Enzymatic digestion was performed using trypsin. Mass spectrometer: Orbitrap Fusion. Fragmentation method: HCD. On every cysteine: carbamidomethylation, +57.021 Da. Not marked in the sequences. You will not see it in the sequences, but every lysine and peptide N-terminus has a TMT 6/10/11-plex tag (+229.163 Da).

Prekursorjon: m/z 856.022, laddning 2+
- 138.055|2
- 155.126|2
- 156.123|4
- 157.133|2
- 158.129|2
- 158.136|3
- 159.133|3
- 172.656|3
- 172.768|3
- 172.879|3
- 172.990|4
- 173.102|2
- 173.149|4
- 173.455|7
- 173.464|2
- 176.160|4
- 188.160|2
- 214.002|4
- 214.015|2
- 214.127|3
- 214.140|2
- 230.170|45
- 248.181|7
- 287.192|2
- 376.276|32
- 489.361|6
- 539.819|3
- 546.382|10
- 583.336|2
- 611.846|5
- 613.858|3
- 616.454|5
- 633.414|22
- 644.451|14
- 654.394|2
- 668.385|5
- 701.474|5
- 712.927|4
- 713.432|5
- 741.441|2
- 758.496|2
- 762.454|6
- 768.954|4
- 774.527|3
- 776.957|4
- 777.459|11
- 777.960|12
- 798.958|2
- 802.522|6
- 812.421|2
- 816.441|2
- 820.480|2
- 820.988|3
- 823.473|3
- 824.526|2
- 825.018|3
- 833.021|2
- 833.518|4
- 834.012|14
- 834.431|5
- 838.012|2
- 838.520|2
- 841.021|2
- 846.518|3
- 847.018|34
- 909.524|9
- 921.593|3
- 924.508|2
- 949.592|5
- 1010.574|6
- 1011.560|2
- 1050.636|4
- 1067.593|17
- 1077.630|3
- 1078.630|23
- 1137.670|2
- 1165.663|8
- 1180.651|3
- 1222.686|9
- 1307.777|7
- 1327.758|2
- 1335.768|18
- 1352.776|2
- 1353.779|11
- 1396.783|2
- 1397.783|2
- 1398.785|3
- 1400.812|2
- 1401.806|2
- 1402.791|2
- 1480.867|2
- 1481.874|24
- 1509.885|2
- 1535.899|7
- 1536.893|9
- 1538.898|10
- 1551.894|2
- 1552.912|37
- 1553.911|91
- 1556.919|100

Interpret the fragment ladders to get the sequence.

Precursor at m/z 856.022 and 2+, hence neutral mass 1710.029 Da.

y series, read from the C-terminus, starting from water plus a proton (19.018):
y1 376.276: +357.258 = K(+229.16)
y2 489.361: +113.085 = L/I
y3 546.382: +57.021 = G
y4 633.414: +87.032 = S
y5 762.454: +129.040 = E
y6 909.524: +147.070 = F
y7 1010.574: +101.050 = T
y8 1067.593: +57.019 = G
Going from the last y ion to the whole peptide (MH+): 643.44 = a gap, perhaps G + K(+229.16), after taking off the terminal +229.16

b ions in order from the N-terminus, measured from a proton (1.007):
b1 287.192: +286.185 = G with the terminal +229.16
b2 644.451: +357.259 = K(+229.16)
b3 701.474: +57.023 = G
b4 802.522: +101.048 = T
b5 949.592: +147.070 = F
b6 1078.630: +129.038 = E
b7 1165.663: +87.033 = S
b8 1222.686: +57.023 = G
b9 1335.768: +113.082 = L/I
Delta mass, final b ion to full peptide (MH+ minus water): 357.26 = K(+229.16)

The match is the peptide GKGTFESGLK. Its calculated mass is 1710.028 Da. These steps cannot tell L from I.

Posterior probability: 0.99
Labelled peaks: whole tag (230.170); b1 (287.192); y1 (376.276); y2 (489.361); b6^2+ (539.819); y3 (546.382); b7^2+ (583.336); b8^2+ (611.846); a2 (616.454); y4 (633.414); b2 (644.451); b9^2+ (668.385); b3 (701.474); y9^2+ (712.927); y9^2+ 13C (713.432); y5 (762.454); a4 (774.527); b4 (802.522); prec-H2O^2+ (847.018); y6 (909.524); a5 (921.593); b5 (949.592); y7 (1010.574); a6 (1050.636); y8 (1067.593); b6 (1078.630); a7 (1137.670); b7 (1165.663); b8 (1222.686); a9 (1307.777); b9 (1335.768)